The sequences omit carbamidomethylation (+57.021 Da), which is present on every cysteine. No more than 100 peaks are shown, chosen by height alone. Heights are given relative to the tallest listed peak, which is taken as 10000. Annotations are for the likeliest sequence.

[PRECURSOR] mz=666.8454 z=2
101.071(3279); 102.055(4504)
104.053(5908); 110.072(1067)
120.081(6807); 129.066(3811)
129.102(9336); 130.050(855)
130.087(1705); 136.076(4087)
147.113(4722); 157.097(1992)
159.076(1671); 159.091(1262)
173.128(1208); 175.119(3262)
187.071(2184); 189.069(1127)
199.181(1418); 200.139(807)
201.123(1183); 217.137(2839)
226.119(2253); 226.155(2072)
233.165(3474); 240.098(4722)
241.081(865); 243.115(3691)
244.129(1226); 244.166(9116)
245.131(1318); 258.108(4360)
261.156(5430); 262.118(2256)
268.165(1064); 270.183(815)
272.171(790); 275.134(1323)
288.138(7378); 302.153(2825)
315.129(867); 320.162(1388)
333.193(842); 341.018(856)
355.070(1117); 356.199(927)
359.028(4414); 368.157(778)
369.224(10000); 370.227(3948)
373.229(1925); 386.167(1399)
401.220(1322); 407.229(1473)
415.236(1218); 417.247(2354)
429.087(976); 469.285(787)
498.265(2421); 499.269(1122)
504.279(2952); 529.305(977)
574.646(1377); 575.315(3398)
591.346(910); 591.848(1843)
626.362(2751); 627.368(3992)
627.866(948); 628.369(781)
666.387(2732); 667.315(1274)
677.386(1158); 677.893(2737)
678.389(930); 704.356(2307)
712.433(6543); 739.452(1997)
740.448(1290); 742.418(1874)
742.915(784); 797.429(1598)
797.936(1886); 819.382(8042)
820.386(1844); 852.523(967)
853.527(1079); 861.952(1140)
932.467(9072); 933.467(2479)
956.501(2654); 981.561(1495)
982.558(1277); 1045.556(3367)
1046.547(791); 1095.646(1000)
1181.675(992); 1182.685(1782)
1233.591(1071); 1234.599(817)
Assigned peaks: y1 = 147.11, y2 = 261.16, y4 = 417.25, y5 = 504.28, y6 = 575.32, y7 = 704.36, y8 = 819.38, y9 = 932.47, y10 = 1045.56, b2 = 157.10, b3 = 288.14, b4 = 401.22, y1-NH3 = 130.09, y2-NH3 = 244.13, a2 = 129.10, a4 = 373.23, int. GML = 302.15, int. GMLL = 415.24, imm(E) = 102.06, imm(M) = 104.05, y8 iso1 = 820.39, y9 iso1 = 933.47
Sequence: VGMLLDEASGVNK
Posterior probability: 99%
Mods: none; Theoretical neutral mass: 1331.6755 Da; Precursor mass error: +0.6 ppm; Explained intensity: 35%; Bonds covered: 10 of 12; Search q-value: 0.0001; Species: Mus musculus; Neutral mass: 1331.676 Da; Residues whose order the peaks leave open: V1-G2, G10-V11

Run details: Sample origin: Mus musculus. Proteolysis: trypsin. Instrument = Q Exactive; fragmentation = HCD.